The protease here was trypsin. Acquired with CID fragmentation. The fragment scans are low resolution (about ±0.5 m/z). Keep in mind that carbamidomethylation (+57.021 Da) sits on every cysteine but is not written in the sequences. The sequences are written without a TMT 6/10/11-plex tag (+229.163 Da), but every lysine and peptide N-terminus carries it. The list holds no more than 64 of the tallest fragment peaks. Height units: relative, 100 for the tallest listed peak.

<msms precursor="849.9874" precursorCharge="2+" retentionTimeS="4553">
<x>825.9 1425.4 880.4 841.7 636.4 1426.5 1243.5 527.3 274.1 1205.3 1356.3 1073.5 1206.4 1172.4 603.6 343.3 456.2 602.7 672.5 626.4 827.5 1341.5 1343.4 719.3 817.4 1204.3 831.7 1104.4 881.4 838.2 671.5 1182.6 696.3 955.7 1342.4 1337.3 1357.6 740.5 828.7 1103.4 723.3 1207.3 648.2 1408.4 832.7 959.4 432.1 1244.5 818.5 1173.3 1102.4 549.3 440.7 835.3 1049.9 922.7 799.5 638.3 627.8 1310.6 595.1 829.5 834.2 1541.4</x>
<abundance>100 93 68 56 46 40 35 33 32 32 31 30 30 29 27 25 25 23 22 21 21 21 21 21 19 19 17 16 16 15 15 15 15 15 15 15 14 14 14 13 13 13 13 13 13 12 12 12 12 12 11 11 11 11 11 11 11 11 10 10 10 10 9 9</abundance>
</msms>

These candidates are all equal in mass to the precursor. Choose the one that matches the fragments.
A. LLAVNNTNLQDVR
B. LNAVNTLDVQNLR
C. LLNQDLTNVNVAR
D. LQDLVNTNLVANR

LLAVNNTNLQDVR (A). b and y ions matched to peaks: 15 for A, 4 for B, 5 for C and 2 for D.

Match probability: 0.99
What each peak is: 274.1 y2 | 343.3 b1 | 456.2 b2 | 527.3 b3 | 626.4 b4 | 723.3 b5-17 | 740.5 b5 | 841.7 precursor-17^2 | 959.4 y8 | 1073.5 y9 | 1172.4 y10 | 1173.3 y10 13C | 1182.6 b9 | 1243.5 y11 | 1244.5 y11 13C | 1310.6 b10 | 1356.3 y12 | 1425.4 b11 | 1426.5 b11 13C